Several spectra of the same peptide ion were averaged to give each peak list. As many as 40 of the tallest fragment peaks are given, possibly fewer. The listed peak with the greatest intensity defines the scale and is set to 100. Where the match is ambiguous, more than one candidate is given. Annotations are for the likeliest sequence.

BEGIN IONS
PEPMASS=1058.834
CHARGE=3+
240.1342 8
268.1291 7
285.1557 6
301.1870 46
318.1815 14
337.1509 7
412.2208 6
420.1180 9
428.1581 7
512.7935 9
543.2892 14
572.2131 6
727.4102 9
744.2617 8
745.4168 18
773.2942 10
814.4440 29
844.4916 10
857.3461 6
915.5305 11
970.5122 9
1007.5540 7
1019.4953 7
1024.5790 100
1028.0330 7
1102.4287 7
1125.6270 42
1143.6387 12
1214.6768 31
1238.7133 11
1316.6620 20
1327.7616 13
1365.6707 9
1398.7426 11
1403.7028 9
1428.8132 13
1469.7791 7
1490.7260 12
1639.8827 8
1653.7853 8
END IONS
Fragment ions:
301.1870: y3
543.2892: y5
727.4102: y7
814.4440: y8
1024.5790: y10
512.7935: y10^2
1125.6270: y11
1238.7133: y12
1398.7426: y13
1469.7791: y14
1639.8827: y16
970.5122: y19^2
1028.0330: y20^2
412.2208: y4-NH3
1007.5540: y10-NH3
268.1291: b3-H2O
428.1581: b4-H2O
572.2131: b6-H2O
744.2617: b8-H2O
857.3461: b9-H2O
1102.4287: b11-H2O
285.1557: internal GLN
420.1180: internal C(cam)GSD
ID: EGVC(cam)GSDGLNMN(deam)GKN(deam)GLAC(cam)ITPISALNQPGK
Certainty: 90%
PTMs: carbamidomethylation on C4, deamidation on N12, deamidation on N15 and carbamidomethylation on C19; Formula: C130H216N38O48S3; Monoisotopic mass: 3173.4791 Da; Matched intensity: 64%; Source protein: Succinate dehydrogenase iron-sulfur subunit (sdhB, P07014); Residues: 57-87; Taxon: Escherichia coli; Stretches of unproven order: E1-M11, G13-N15, G16-L17, P22-I23, A25-L26, N27-Q28, P29-K31

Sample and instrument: organism=Escherichia coli. The fragments were produced by HCD.